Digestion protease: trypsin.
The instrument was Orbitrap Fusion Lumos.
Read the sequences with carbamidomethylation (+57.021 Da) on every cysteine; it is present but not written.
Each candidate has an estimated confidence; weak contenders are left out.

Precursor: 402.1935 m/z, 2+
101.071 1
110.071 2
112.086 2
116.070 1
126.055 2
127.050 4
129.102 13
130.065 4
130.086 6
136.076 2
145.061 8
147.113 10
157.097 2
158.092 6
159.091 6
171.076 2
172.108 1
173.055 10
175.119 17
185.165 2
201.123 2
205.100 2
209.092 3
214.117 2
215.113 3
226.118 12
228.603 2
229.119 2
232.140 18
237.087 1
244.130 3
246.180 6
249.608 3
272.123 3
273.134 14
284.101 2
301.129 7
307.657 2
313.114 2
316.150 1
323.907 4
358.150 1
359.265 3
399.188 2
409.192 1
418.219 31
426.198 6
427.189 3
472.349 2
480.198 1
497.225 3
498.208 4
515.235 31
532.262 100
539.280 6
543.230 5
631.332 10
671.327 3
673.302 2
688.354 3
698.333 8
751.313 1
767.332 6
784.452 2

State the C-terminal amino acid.
Residue: arginine (R).

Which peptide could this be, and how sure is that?
DGVNWGR
How sure: secure

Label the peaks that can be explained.
* 112.086 = immonium R-NH3
* 129.102 = internal GV-CO
* 145.061 = a(2)+
* 157.097 = internal GV
* 158.092 = y(1)-NH3+
* 159.091 = immonium W
* 173.055 = b(2)+
* 175.119 = y(1)+
* 214.117 = internal VN
* 215.113 = y(2)-NH3+
* 232.140 = y(2)+
* 244.130 = a(3)+
* 272.123 = b(3)+
* 273.134 = internal NW-CO
* 301.129 = internal NW
* 307.657 = y(5)-NH3++
* 358.150 = internal NWG
* 418.219 = y(3)+
* 515.235 = y(4)-NH3+
* 532.262 = y(4)+
* 631.332 = y(5)+
* 671.327 = y(6)-NH3+
* 688.354 = y(6)+

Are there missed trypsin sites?
Missed sites: 0.

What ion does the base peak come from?
m/z 532.262 represents y(4)+, namely the last 4 residues (NWGR), charge 1+.

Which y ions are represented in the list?
y1, y2, y3, y4, y5 and y6.

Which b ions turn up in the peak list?
b2 and b3.